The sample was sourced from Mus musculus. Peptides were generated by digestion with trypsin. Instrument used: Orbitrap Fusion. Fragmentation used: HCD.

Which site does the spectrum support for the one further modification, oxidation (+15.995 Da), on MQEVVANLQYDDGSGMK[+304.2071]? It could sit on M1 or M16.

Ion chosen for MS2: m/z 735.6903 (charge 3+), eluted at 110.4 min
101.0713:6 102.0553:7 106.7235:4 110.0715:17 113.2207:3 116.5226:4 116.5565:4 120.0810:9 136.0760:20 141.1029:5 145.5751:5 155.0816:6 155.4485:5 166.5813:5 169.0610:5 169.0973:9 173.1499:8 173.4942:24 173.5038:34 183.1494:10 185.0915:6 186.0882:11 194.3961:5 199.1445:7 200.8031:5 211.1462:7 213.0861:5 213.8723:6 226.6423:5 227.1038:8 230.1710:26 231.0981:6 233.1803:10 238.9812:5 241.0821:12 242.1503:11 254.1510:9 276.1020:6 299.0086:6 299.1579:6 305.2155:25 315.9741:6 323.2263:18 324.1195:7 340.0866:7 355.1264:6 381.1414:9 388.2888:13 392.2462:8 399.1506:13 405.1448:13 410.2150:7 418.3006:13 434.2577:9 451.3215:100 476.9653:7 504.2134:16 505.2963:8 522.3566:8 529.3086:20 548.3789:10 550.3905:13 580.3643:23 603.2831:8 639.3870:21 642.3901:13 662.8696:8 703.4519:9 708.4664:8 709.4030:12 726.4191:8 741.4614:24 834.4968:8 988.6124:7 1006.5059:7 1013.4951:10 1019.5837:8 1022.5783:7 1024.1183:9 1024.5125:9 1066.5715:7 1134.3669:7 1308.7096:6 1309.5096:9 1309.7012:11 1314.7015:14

b3 at 405.1448, b4 at 504.2134 and y3 at 639.3870 will fit M1 but will not fit M16. The position is M1, as in M[+15.9949]QEVVANLQYDDGSGMK[+304.2071].

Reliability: 99%
What each peak is: 101.0713 immonium Q, 102.0553 immonium E, 136.0760 immonium Y, 276.1020 b2, 305.2155 cleaved tag, 405.1448 b3, 451.3215 y1, 504.2134 b4, 603.2831 b5, 639.3870 y3, 726.4191 y4, 1013.4951 y7